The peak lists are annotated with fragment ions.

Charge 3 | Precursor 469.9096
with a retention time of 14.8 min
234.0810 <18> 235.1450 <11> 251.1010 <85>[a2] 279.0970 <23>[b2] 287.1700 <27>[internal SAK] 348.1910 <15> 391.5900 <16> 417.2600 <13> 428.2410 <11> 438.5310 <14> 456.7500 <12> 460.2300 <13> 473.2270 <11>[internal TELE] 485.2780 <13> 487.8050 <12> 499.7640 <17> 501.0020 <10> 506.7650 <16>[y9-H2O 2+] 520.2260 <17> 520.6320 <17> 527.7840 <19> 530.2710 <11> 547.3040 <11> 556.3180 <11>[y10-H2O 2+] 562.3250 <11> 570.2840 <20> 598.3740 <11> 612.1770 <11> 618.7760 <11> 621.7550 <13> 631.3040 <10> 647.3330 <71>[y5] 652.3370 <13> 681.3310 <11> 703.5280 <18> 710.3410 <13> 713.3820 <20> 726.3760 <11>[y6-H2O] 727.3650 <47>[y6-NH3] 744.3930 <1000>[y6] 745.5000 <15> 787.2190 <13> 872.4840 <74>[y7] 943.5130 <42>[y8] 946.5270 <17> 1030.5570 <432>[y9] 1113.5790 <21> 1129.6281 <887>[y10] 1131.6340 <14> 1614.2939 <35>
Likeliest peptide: DYVSAKPTELER, probability 0.99
Calculated monoisotopic mass: 1406.7042 Da
Cleavages seen: 6 of 11
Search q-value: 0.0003
Measured neutral mass: 1406.707 Da

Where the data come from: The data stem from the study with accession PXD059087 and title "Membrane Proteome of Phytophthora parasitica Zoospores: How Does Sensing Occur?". organism=Phytophthora nicotianae. The sample: material: zoospore flagella membrane fraction; time: zoospore stage; medium: V8 liquid medium, then 2% water agar for 7 days, zoospores released in water; extract: membrane-enriched (Mem-PER), SDS-PAGE gel band in-gel tryptic digest. Proteolysis was carried out with trypsin. Instrument | timsTOF Pro.